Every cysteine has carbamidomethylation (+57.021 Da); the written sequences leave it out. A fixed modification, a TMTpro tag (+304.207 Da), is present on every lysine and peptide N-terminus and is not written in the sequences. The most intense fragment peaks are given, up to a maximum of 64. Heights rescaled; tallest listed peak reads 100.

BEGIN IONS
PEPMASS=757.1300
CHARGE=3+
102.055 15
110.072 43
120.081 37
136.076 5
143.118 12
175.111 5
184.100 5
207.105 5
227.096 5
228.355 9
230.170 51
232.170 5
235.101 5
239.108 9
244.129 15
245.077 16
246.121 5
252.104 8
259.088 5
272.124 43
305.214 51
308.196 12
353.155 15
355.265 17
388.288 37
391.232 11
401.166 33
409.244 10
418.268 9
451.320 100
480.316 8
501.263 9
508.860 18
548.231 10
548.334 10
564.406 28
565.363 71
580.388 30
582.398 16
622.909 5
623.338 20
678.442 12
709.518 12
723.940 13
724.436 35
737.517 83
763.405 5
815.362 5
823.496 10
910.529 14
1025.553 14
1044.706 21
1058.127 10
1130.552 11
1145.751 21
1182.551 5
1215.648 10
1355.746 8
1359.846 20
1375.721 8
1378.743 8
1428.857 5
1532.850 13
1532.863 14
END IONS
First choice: KPPITVDSVCLK
Estimated confidence: confident, 99%
Modifications: only the fixed ones
Formula: C84[13C]21H180N18[15N]6O27S
Theoretical neutral mass: 2268.3697 Da
Bonds covered: 9 of 11
Organism: Homo sapiens
Measured neutral mass: 2268.368 Da
Stretches of unproven order: P2-I4
Peak annotations:
* 305.214 = whole tag
* 308.196 = internal PPI
* 409.244 = internal PPIT
* 451.320 = y1
* 564.406 = y2
* 622.909 = b6(2+)
* 623.338 = internal PPITVD
* 709.518 = a1
* 723.940 = b8(2+)
* 724.436 = y3
* 737.517 = b1
* 823.496 = y4
* 910.529 = y5
* 1025.553 = y6
* 1044.706 = b4
* 1145.751 = b5
* 1359.846 = b7
* 1428.857 = b8-H2O
* 1532.863 = y11

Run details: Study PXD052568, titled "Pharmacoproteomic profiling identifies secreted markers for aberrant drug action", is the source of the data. organism=Homo sapiens. Sample conditions: strain: HepaRG. The protease here was trypsin.